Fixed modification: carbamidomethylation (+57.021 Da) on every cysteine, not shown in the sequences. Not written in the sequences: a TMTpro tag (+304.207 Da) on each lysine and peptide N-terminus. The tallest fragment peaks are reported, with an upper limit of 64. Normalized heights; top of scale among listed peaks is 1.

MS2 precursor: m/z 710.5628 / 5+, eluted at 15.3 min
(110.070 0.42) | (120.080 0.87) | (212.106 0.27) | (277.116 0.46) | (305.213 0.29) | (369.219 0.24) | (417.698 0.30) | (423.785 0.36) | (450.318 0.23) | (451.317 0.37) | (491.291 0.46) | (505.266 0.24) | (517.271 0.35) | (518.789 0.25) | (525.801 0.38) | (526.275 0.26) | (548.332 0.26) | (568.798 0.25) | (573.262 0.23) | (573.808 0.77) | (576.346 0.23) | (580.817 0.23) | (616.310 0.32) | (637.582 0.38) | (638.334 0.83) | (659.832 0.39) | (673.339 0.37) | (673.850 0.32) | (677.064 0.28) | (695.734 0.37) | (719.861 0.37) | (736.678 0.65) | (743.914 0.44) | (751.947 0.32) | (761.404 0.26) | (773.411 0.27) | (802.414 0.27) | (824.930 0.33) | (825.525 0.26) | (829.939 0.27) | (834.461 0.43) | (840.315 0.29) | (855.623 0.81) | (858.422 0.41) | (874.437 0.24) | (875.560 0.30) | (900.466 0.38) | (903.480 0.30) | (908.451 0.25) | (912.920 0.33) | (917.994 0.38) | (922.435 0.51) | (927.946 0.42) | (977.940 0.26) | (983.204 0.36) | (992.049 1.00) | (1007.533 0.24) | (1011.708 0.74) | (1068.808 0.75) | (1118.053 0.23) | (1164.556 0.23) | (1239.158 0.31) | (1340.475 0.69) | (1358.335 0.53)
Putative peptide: TM(ox)ETLHLEYFEEAMNYLLSHPEVK
Match probability: 0.90
Chemical formula: C148[13C]14H248N32[15N]4O48S2
Theoretical neutral mass: 3547.7864 Da
Precursor mass error: -2.5 ppm
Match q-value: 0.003
Protein match: Acyl-coenzyme A thioesterase 2, mitochondrial (ACOT2, P49753)
Protein positions: 261-284
Taxon: Homo sapiens
Precursor neutral mass: 3547.778 Da
Explained peaks:
(110.070 0.42) = imm. H | (120.080 0.87) = imm. F | (212.106 0.27) = n/a | (277.116 0.46) = n/a | (305.213 0.29) = whole tag | (369.219 0.24) = n/a | (417.698 0.30) = n/a | (423.785 0.36) = n/a | (450.318 0.23) = n/a | (451.317 0.37) = y1 | (491.291 0.46) = n/a | (505.266 0.24) = n/a | (517.271 0.35) = b6++ | (518.789 0.25) = n/a | (525.801 0.38) = n/a | (526.275 0.26) = n/a | (548.332 0.26) = y7-H2O++ | (568.798 0.25) = n/a | (573.262 0.23) = n/a | (573.808 0.77) = b7++ | (576.346 0.23) = n/a | (580.817 0.23) = n/a | (616.310 0.32) = n/a | (637.582 0.38) = n/a | (638.334 0.83) = b8++ | (659.832 0.39) = n/a | (673.339 0.37) = n/a | (673.850 0.32) = n/a | (677.064 0.28) = n/a | (695.734 0.37) = n/a | (719.861 0.37) = b9++ | (736.678 0.65) = n/a | (743.914 0.44) = y10-NH3++ | (751.947 0.32) = n/a | (761.404 0.26) = n/a | (773.411 0.27) = n/a | (802.414 0.27) = n/a | (824.930 0.33) = n/a | (825.525 0.26) = n/a | (829.939 0.27) = n/a | (834.461 0.43) = n/a | (840.315 0.29) = n/a | (855.623 0.81) = n/a | (858.422 0.41) = n/a | (874.437 0.24) = n/a | (875.560 0.30) = n/a | (900.466 0.38) = n/a | (903.480 0.30) = n/a | (908.451 0.25) = n/a | (912.920 0.33) = n/a | (917.994 0.38) = y13++ | (922.435 0.51) = b12++ | (927.946 0.42) = n/a | (977.940 0.26) = n/a | (983.204 0.36) = n/a | (992.049 1.00) = n/a | (1007.533 0.24) = n/a | (1011.708 0.74) = n/a | (1068.808 0.75) = n/a | (1118.053 0.23) = n/a | (1164.556 0.23) = n/a | (1239.158 0.31) = n/a | (1340.475 0.69) = n/a | (1358.335 0.53) = n/a

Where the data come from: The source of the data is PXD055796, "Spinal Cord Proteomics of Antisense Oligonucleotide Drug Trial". The sample under study is from Homo sapiens. Sample conditions: run type: fraction series; material: spinal cord tissue; extract: high-pH reversed-phase peptide fraction; fraction: 05. Peptides were produced with trypsin as the protease. Fragmentation by HCD; spectra measured on Orbitrap Astral.